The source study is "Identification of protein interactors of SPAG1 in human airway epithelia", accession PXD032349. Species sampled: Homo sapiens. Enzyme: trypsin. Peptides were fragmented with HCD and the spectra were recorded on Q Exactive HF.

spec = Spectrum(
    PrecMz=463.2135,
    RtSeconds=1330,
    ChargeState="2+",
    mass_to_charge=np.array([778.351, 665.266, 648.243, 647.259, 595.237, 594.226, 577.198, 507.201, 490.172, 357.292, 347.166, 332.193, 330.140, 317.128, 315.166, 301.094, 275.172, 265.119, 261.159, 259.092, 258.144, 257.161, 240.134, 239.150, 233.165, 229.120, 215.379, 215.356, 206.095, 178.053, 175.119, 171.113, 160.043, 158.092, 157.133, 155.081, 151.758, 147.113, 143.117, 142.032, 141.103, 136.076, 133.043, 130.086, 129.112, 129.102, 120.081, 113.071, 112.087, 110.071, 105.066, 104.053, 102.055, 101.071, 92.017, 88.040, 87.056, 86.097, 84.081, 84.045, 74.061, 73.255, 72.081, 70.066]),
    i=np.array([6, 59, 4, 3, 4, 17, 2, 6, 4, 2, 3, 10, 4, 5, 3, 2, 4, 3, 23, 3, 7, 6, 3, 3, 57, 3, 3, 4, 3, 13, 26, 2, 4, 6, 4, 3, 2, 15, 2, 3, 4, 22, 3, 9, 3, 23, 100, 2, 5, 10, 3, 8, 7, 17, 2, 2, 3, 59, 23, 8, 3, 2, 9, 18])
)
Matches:
* FLASC(cam)GDR [99%]
Molecular formula: C38H60N12O13S
Matched intensity: 59%
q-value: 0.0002
From protein: Transducin beta-like protein 2 (TBL2, Q9Y4P3)
Position in protein: 387-394
Order not shown by the fragments: G6-D7
Fragment matches:
ion	m/z
imm. F	120.081
imm. L/I	86.097
y6+	665.266
a2+	233.165
y1+	175.119
b2+	261.159
y5+	594.226
b3+	332.193
y7+	778.351
y1-NH3+	158.092
y4+	507.201
imm. R-NH3	112.087
y4-NH3+	490.172
y6-NH3+	648.243
y3-NH3+	330.140
y3+	347.166
y6-H2O+	647.259
imm. C(cam)	133.043
imm. R	129.112
imm. D	88.040
y5-NH3+	577.198